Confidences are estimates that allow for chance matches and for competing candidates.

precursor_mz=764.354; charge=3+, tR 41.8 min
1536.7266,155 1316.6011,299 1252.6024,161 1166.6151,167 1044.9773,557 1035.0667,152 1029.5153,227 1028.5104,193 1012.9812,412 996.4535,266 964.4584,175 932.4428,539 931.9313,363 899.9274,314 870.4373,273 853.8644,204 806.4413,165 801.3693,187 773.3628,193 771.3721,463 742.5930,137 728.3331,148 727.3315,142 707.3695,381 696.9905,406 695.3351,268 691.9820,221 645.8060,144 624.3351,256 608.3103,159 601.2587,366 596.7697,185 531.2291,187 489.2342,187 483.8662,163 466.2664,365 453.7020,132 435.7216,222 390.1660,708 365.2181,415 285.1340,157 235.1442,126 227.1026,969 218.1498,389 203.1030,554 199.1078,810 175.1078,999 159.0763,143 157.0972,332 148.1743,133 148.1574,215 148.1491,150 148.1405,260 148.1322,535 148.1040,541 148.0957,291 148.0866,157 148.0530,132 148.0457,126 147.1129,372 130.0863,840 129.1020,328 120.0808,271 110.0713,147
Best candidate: TTPEYVFHC[+57.0215]QSAVM[+15.9949]SATFAK [99%]
Modifications: carbamidomethylation on C9 and oxidation on M14
Theoretical neutral mass: 2290.0398 Da
Intensity explained: 58%
Bonds covered: 13 of 19
Source protein: Cytoplasmic dynein 1 intermediate chain 2 (DYNC1I2, Q13409)
Location: 323-342
Precursor neutral mass: 2290.040 Da
Stretches of unproven order: Y5-F7, C9-Q10, S11-A12, S15-A16
Fragment matches: 147.1129 y(1), 218.1498 y(2), 365.2181 y(3), 466.2664 y(4), 624.3351 y(6), 771.3721 y(7), 870.4373 y(8), 435.7216 y(8) 2+, 1028.5104 y(10), 1316.6011 y(12), 727.3315 y(13) 2+, 931.9313 y(16) 2+, 996.4535 y(17) 2+, 1044.9773 y(18) 2+, 696.9905 y(18) 3+, 203.1030 b(2), 129.1020 y(1)-H2O, 130.0863 y(1)-NH3, 707.3695 y(7)-CH4SO, 806.4413 y(8)-CH4SO, 1252.6024 y(12)-CH4SO, 695.3351 y(13)-CH4SO 2+, 1536.7266 y(14)-CH4SO, 899.9274 y(16)-CH4SO 2+, 964.4584 y(17)-CH4SO 2+, 1012.9812 y(18)-CH4SO 2+, 175.1078 a(2), 390.1660 internal PEY, 489.2342 internal PEYV, 773.3628 internal PEYVFH, 110.0713 H immonium, 120.0808 F immonium, 1029.5153 y(10) 13C

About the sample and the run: Source organism: Homo sapiens. Sample details: run type: fraction series; material: purified dynactin complex from brain; treatment: BS3 crosslinking; dose: 1.5 mM BS3; time: 2 hours crosslinking at 4 °C; extract: strong cation exchange crosslink enrichment; fraction: SCX fractions 24-27. The peptides result from digestion with trypsin. Recorded on Orbitrap Fusion Lumos.